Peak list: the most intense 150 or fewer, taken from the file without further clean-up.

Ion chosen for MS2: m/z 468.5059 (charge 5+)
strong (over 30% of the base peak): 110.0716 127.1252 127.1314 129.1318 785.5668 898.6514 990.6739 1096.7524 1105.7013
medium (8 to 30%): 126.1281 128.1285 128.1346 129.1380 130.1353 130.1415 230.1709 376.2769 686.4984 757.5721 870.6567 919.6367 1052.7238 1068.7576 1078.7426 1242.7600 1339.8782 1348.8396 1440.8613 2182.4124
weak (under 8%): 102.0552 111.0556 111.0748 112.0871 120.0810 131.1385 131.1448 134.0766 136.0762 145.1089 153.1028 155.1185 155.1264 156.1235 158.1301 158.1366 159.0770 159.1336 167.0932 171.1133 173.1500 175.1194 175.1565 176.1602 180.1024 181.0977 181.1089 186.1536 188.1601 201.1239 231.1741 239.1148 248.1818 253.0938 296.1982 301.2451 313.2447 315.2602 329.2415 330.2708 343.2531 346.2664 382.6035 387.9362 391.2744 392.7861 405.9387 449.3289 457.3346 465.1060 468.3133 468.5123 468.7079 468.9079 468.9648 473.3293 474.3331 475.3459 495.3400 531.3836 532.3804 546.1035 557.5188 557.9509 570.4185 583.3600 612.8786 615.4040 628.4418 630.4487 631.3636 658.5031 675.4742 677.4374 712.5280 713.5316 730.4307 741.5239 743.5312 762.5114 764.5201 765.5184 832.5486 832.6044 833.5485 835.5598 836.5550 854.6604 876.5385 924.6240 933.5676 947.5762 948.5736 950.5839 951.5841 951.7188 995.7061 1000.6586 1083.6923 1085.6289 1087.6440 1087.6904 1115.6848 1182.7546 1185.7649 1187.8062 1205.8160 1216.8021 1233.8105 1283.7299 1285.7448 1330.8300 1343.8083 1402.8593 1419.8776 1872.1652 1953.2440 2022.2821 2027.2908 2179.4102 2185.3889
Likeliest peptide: (tmt)-VK(tmt)VLPTHDASK(tmt)VK(tmt) (99%)
Monoisotopic mass: 2337.4919 Da | Precursor mass error: +0.5 ppm | Intensity explained: 81% | Bonds covered: 12 of 12 | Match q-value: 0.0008 | Taxon: Homo sapiens | Precursor neutral mass: 2337.493 Da
Assigned peaks:
  110.0716 immonium H
  111.0748 immonium H+i
  126.1281 tag reporter
  127.1252 tag reporter
  127.1314 tag reporter
  128.1285 tag reporter
  128.1346 tag reporter
  129.1318 tag reporter
  129.1380 tag reporter
  130.1353 tag reporter
  130.1415 tag reporter
  131.1385 tag reporter
  131.1448 tag reporter
  159.0770 int(AS)
  230.1709 whole tag
  231.1741 whole tag+i
  239.1148 int(TH)
  253.0938 int(HD)
  301.2451 a1
  329.2415 b1
  376.2769 y1
  457.3346 y2-18
  465.1060 prec-17^5
  475.3459 y2
  570.4185 int(K(tmt)VL)
  612.8786 y7-18^2
  615.4040 int(ASK(tmt)V)
  631.3636 int(DASK(tmt))
  658.5031 a2
  686.4984 b2
  757.5721 a3
  785.5668 b3
  832.6044 y3
  870.6567 a4
  898.6514 b4
  919.6367 y4
  990.6739 y5
  995.7061 b5
  1068.7576 a6
  1078.7426 b6-18
  1087.6904 y6-18
  1096.7524 b6
  1105.7013 y6
  1205.8160 a7
  1233.8105 b7
  1242.7600 y7
  1330.8300 b8-18
  1343.8083 y8
  1348.8396 b8
  1402.8593 b9-17
  1419.8776 b9
  1440.8613 y9

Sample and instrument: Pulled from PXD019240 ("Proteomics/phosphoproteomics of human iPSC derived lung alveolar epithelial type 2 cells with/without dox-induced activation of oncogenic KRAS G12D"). Sample source (organism): Homo sapiens. Sample conditions: strain: iPSC line with NKX2-1 GFP and SFTPC tdTomato reporters; material: iPSC-derived alveolar epithelial type 2 cells; genotype: doxycycline-inducible KRAS G12D in AAVS1; extract: whole proteome; tmt mix: doxycycline vs vehicle. Proteolytic enzyme: trypsin. Instrument = Q Exactive HF-X. Note that fragments of known charge are reported as if singly charged.